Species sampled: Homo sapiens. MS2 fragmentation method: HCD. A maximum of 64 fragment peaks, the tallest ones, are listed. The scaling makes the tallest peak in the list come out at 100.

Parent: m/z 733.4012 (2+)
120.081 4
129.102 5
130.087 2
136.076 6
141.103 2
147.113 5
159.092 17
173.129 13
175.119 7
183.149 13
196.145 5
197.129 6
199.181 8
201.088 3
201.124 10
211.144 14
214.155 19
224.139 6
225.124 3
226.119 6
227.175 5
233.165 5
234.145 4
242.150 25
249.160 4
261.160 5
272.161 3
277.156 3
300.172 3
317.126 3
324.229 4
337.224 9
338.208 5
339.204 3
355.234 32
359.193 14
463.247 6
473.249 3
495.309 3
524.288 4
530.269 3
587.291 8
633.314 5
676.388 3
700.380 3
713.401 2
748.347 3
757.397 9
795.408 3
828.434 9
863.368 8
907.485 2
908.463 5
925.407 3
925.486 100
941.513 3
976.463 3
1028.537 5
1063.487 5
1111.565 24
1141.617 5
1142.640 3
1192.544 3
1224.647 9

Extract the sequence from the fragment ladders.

In neutral form, the 2+ precursor at m/z 733.4012 has a mass of 1464.788 Da.

y-ion series, C-terminus onward, starting at 19.018 (water plus a proton):
y1 175.119: +156.101 = R
y 473.249: +298.130 = an open gap
y 530.269: +57.020 = G
y 587.291: +57.022 = G
y 700.380: +113.089 = L/I
y 757.397: +57.017 = G
y 828.434: +71.037 = A
y 925.486: +97.052 = P
y 1111.565: +186.079 = W
y 1224.647: +113.082 = L/I
How far from the last y ion to MH+? 241.15 = a mass that would fit L/I + Q

b series, read from the N-terminus, beginning at a proton (1.007):
b2 242.150: +241.143 = a mass that would fit L/I + Q
b3 355.234: +113.084 = L/I

That gives [241.143 Da]LWPAGLGG[298.130 Da]R; these steps do not settle the rest. Read L as L or I.

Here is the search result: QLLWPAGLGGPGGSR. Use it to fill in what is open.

241.143: QL, 241.143 by calculation
298.130: PGGS, 298.128 by calculation
Calculated mass 1464.784 Da; observed 1464.788 Da.

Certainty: 99%
Marked peaks: 159.092 [imm. W], 175.119 [y1], 199.181 [int LL-CO], 214.155 [a2], 224.139 [b2-H2O], 225.124 [b2-NH3], 226.119 [int PAG], 227.175 [int LL], 242.150 [b2], 300.172 [int LW], 337.224 [b3-H2O], 338.208 [b3-NH3], 339.204 [int PAGL], 355.234 [b3], 463.247 [y11++], 473.249 [y5], 524.288 [b4-NH3], 530.269 [y6], 587.291 [y7], 700.380 [y8], 757.397 [y9], 828.434 [y10], 907.485 [y11-H2O], 908.463 [y11-NH3], 925.486 [y11], 1111.565 [y12], 1224.647 [y13]